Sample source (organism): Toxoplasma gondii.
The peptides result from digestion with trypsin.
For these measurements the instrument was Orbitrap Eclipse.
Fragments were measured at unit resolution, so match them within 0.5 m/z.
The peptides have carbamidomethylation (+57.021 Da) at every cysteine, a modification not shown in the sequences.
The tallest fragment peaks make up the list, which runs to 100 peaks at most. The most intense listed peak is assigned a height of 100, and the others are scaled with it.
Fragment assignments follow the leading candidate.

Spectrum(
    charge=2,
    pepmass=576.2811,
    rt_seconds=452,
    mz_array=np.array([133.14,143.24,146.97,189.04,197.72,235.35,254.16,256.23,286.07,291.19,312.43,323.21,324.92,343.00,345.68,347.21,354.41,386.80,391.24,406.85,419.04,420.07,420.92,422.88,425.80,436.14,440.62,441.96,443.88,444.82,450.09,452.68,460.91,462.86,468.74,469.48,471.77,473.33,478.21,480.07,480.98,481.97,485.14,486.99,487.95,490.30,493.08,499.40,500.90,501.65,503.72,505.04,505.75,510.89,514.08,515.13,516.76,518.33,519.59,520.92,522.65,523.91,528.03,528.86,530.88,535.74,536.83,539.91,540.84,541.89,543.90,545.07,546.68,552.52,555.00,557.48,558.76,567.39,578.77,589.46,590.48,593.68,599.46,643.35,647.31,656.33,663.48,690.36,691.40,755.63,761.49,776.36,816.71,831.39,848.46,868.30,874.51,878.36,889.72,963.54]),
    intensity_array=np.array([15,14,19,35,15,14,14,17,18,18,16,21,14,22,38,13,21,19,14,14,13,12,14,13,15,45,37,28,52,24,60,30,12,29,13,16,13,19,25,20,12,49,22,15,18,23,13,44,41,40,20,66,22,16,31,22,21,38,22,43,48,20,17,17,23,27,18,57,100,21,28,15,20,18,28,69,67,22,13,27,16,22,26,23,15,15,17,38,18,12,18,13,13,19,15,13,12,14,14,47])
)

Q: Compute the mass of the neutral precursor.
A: Neutral mass = 2 × (m/z − 1.00728) = 1150.548 Da.

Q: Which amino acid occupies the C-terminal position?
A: Residue: lysine (K).

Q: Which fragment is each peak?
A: 146.97 y1; 189.04 b2; 286.07 b3-18; 291.19 y3; 345.68 y7^2+; 391.24 b4; 518.33 y5; 567.39 parent-18^2+; 589.46 y6; 690.36 y7; 691.40 y7 isotope; 761.49 y8; 848.46 y9; 963.54 y10

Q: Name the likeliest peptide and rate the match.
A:
- STDSATAQVSGK [very strong, 99%]